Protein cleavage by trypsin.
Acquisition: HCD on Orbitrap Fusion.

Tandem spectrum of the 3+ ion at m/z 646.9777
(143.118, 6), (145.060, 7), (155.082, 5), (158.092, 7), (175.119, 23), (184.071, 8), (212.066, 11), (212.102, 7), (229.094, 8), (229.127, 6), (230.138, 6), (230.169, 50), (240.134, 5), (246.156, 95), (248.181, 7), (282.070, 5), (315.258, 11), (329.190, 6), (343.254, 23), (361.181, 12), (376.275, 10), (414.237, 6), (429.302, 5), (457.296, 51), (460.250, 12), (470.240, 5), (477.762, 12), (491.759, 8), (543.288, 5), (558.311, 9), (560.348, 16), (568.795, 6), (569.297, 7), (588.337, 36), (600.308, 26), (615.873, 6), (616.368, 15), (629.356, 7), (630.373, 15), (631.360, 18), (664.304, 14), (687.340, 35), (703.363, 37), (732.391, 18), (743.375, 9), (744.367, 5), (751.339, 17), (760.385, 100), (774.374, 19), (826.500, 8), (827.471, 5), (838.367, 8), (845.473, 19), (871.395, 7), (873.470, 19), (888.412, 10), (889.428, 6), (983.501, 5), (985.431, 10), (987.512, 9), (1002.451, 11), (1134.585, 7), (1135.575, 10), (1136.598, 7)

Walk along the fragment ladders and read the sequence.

Taking the precursor at m/z 646.9777 with its charge of 3+, we get a neutral mass of 1937.911 Da.

From a start of water plus a proton (19.018), the y ions read from the C-terminal end:
y1 175.119: +156.101 = R
y2 246.156: +71.037 = A
y3 361.181: +115.025 = D
y4 460.250: +99.069 = V
y6 664.304: +204.054 = a gap (could be G + M(+15.99), in either order)
y7 751.339: +87.035 = S
y8 838.367: +87.028 = S
Step from the last y ion to MH+: 1100.55 = an unread stretch

b series (read from the N-terminus; start 1.007, a proton):
b1 343.254: +342.247 = L/I with the terminal +229.16
b2 457.296: +114.042 = N
b3 588.337: +131.041 = M
b4 703.363: +115.026 = a gap consistent with D
b5 760.385: +57.022 = G
b6 873.470: +113.085 = L/I
b7 987.512: +114.042 = N

From b 987.512, y 838.367 and the neutral mass: 114.05 = N

What the steps support is (+229.16)-LNM<115.026>GLNNSS<204.054>VDAR; they leave the rest open. Any L could be I.

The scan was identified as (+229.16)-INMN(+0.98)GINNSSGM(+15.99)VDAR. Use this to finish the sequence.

N(+0.98) accounts for the 115.026 gap (calc. 115.027).
GM(+15.99) accounts for the 204.054 gap (calc. 204.057).
Its calculated mass is 1937.914 Da, and the precursor gives 1937.911.

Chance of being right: 0.99
Marked peaks: {"145.060": "int(SG)", "158.092": "y1-NH3", "175.119": "y1", "229.094": "int(NN)", "229.127": "y2-NH3", "230.169": "intact tag", "246.156": "y2", "315.258": "a1", "343.254": "b1", "361.181": "y3", "429.302": "a2", "457.296": "b2", "460.250": "y4", "543.288": "y5-CH4SO", "588.337": "b3", "600.308": "y6-CH4SO", "664.304": "y6", "687.340": "y7-CH4SO", "703.363": "b4", "732.391": "a5", "751.339": "y7", "760.385": "b5", "774.374": "y8-CH4SO", "838.367": "y8", "845.473": "a6", "873.470": "b6", "888.412": "y9-CH4SO", "987.512": "b7"}